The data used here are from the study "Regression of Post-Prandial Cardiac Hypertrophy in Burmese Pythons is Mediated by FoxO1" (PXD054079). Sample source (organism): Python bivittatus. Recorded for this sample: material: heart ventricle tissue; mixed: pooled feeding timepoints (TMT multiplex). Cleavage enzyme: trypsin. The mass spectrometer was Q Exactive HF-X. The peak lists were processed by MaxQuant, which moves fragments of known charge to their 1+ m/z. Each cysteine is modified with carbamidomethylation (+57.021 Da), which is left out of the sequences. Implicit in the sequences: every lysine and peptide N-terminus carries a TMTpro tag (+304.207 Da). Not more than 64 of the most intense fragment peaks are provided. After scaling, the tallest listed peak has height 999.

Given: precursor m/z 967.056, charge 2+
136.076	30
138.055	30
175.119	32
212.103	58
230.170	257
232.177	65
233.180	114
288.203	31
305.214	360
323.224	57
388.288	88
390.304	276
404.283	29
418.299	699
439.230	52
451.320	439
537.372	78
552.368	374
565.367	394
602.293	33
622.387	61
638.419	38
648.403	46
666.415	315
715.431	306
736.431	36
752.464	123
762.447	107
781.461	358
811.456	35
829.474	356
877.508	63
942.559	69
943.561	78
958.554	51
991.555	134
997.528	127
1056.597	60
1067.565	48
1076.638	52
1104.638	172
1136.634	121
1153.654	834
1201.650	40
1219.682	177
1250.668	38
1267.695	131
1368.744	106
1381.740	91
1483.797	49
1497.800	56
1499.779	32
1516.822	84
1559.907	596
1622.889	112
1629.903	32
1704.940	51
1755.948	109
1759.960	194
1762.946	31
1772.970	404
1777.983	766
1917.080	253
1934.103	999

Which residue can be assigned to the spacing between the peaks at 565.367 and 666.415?
The interval measures 101.048 and matches threonine (T), residue mass 101.048.

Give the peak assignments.
y1 = 451.32 | y2 = 552.37 | y3 = 715.43 | y4 = 829.47 | y5 = 942.56 | y6 = 1056.60 | y7 = 1153.65 | y8 = 1267.70 | y9 = 1368.74 | b1 = 418.30 | b2 = 565.37 | b3 = 666.42 | b5 = 877.51 | b6 = 991.56 | b7 = 1104.64 | b9 = 1381.74 | y4-H2O = 811.46 | y7-NH3 = 1136.63 | y8-NH3 = 1250.67 | y10-H2O = 1497.80 | b3-H2O = 648.40 | b4-H2O = 762.45 | b8-NH3 = 1201.65 | a1 = 390.30 | a2 = 537.37 | a3 = 638.42 | a7 = 1076.64 | internal NP = 212.10 | internal NPNL = 439.23 | internal PNLNY = 602.29 | imm Y = 136.08 | whole tag = 305.21 | y5 iso1 = 943.56

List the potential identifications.
LFTNPNLNYTK
Reliability: 99%

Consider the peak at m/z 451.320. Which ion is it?
It is y1 at m/z 451.320: the last residue (K), charge 1+.